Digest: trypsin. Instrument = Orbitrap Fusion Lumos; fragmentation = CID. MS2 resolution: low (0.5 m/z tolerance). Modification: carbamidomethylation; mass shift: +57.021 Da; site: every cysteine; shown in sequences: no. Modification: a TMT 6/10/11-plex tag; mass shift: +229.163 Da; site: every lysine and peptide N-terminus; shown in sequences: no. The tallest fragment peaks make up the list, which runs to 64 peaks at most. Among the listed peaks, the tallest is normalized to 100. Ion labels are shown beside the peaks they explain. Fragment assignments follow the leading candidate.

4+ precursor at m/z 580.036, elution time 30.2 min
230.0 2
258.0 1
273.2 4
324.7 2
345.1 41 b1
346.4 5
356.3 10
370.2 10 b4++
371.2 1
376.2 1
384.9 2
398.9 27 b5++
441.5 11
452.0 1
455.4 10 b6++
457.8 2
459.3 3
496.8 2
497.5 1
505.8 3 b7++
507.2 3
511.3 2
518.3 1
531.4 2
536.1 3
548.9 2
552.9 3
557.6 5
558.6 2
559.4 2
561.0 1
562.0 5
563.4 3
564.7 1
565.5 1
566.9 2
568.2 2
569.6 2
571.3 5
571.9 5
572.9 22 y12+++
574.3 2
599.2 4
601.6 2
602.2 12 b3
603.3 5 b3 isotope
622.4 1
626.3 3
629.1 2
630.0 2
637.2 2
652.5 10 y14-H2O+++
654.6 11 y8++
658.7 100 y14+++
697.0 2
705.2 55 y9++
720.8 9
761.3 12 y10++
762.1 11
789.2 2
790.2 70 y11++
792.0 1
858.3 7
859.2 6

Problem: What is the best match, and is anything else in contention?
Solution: DPCHGITCRPQETCK
Match probability: 99%

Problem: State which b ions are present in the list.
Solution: b1, b3, b4, b5, b6 and b7.

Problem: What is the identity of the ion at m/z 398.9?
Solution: The peak at m/z 398.9 comes from b5++, that is, the first 5 residues (DPCHG), charge 2+.